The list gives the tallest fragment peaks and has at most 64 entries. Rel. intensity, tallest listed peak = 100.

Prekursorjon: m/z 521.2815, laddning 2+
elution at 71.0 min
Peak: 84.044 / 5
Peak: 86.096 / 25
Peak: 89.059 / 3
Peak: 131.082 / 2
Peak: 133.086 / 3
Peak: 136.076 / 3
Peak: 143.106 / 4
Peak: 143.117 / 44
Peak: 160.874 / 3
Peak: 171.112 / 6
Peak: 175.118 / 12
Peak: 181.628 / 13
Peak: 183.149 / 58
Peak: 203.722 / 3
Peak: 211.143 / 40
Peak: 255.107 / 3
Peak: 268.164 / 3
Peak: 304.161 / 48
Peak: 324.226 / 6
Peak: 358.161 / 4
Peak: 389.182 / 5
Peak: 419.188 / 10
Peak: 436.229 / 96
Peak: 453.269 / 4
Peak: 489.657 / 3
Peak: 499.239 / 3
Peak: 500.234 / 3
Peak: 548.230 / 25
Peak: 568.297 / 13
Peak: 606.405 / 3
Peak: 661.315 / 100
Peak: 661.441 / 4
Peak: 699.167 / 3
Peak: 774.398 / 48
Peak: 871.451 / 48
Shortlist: {"GIPLLEDER": 0.99}
PTMs: none; Mass error: -1.7 ppm; Share of listed intensity explained: 91%; Backbone bonds with an ion: 7 of 8; Observed mass: 1040.548 Da; Order not shown by the fragments: G1-I2
Matched peaks: 175.118 is y1 +R; 304.161 is y2 +E; 419.188 is y3 +D; 548.230 is y4 +E; 661.315 is y5 +L; 774.398 is y6 +L; 871.451 is y7 +P; 436.229 is y7^2+; 171.112 is b2 +GI; 268.164 is b3 +P; 143.117 is a2; 183.149 is internal-IP-28; 211.143 is internal-IP; 324.226 is internal-IPL; 358.161 is internal-LED; 453.269 is internal-PLLE; 568.297 is internal-PLLED; 84.044 is imm E-18; 86.096 is imm L/I

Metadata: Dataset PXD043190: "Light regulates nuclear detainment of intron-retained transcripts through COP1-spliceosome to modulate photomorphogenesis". Taxon: Arabidopsis thaliana. The sample: genotype: DCS1 overexpression (YFP tag); treatment: immunoprecipitation bait DCS1 (YFP tag). Digestion protease: trypsin. The instrument was Orbitrap Fusion, and the fragmentation method was HCD.